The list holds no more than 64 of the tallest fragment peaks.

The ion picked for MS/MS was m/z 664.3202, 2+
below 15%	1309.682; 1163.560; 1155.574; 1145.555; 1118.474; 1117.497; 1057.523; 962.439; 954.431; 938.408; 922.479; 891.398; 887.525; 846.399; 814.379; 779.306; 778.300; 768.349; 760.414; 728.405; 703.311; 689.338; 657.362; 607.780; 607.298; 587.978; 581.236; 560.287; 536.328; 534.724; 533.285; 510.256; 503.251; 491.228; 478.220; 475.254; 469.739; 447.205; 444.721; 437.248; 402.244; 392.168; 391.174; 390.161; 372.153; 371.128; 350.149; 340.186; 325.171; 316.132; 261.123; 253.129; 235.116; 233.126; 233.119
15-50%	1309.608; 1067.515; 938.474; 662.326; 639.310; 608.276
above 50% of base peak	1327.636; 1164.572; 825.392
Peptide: YPEIYEMQVR
Confidence: very strong
Other contenders: nothing close
Share of listed intensity explained: 58% | Backbone bonds with an ion: 7 of 9 | Source protein: Pyruvate, phosphate dikinase (CCNA_01538, A0A0H3C7L8) | Observed mass: 1326.626 Da | Residues whose order the peaks leave open: Q8-R10
Fragment annotation:
y3	402.244
y4	533.285
y5	662.326
y6	825.392
y7	938.474
y7^2	469.739
y8	1067.515
y9	1164.572
b2	261.123
b3	390.161
b4	503.251
b3-H2O	372.153
a2	233.126
a4	475.254
prec	1327.636
int(PEI)	340.186

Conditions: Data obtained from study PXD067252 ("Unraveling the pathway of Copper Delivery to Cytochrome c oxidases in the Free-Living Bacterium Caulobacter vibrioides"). The specimen is from Caulobacter vibrioides NA1000. Sample details: strain: NA1000; material: whole cells. Protein cleavage by trypsin. Data acquired on timsTOF Pro.